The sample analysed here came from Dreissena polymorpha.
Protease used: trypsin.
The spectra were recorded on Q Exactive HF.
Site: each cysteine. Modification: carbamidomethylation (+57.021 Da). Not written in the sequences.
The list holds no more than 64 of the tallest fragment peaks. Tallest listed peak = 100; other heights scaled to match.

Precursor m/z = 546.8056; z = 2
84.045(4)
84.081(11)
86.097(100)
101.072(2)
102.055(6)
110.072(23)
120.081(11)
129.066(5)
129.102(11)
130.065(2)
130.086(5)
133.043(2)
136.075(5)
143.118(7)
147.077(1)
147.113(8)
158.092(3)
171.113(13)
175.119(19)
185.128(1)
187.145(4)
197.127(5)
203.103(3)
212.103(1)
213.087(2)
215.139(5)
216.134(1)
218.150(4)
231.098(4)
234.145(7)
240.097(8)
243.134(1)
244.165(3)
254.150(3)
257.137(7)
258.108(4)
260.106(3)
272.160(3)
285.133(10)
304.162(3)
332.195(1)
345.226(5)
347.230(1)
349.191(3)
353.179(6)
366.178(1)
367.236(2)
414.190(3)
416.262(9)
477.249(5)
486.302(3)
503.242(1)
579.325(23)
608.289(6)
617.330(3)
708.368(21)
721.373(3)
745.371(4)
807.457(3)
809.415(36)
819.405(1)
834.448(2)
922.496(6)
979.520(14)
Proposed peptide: LGLTEYAAVR (confidence 99%)
Modified residues: none; Precursor mass error: -0.8 ppm; Matched intensity: 63%; Cleavages seen: 8 of 9; Taxon: Dreissena polymorpha; Neutral mass: 1091.597 Da; Order not fixed by the main ion series: A8-V9
Peak labels: 84.05 imm(E-H2O), 86.10 imm(L/I), 102.06 imm(E), 136.08 imm(Y), 143.12 a2, 158.09 y1-NH3, 171.11 b2, 175.12 y1, 187.15 int LT-CO, 197.13 int LT-H2O, 203.10 int TE-CO, 213.09 int TE-H2O, 215.14 int LT, 231.10 int TE, 254.15 int GLT-H2O, 272.16 int GLT, 345.23 y3, 367.24 b4-H2O, 416.26 y4, 579.33 y5, 708.37 y6, 809.42 y7, 922.50 y8, 979.52 y9